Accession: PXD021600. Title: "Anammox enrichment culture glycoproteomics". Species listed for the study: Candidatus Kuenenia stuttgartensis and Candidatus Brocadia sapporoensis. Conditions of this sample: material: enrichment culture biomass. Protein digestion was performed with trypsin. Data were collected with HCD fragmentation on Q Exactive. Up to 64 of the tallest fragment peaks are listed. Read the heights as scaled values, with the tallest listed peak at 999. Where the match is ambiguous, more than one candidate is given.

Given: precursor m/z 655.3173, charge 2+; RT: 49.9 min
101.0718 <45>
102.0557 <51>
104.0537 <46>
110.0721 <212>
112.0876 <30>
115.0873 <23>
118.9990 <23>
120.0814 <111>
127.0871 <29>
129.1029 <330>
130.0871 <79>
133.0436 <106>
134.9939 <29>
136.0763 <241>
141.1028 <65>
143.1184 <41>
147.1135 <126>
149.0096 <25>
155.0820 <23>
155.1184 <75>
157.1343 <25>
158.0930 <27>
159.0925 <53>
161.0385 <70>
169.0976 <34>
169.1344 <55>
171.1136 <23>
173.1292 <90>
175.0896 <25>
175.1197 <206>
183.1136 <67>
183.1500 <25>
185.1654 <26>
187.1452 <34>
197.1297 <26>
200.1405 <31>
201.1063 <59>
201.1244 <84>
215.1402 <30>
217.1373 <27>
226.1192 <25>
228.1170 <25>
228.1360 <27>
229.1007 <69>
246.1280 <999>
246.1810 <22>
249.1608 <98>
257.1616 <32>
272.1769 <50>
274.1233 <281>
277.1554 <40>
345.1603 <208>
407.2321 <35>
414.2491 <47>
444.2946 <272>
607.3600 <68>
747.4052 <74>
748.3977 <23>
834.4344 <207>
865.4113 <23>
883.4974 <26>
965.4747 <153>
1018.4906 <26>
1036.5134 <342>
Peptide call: C(cam)IAMSSTDGLVR (0.99)
Chemical formula: C52H92N16O19S2
Monoisotopic mass: 1308.6166 Da
Precursor mass error: +2.6 ppm
Cleavages seen: 6 of 11
Protein's organism: Kuenenia stuttgartiensis
Observed mass: 1308.620 Da
Order not shown by the fragments: C1-I2, S6-D8, G9-V11
Peak labels:
246.1280 a2
1036.5134 y10
274.1233 b2
444.2946 y4
345.1603 b3
834.4344 y8
175.1197 y1
965.4747 y9
133.0436 a1
747.4052 y7
104.0537 immonium M
143.1184 internal-GL-CO
257.1616 y2-NH3
112.0876 immonium R-NH3
158.0930 y1-NH3
171.1136 internal-GL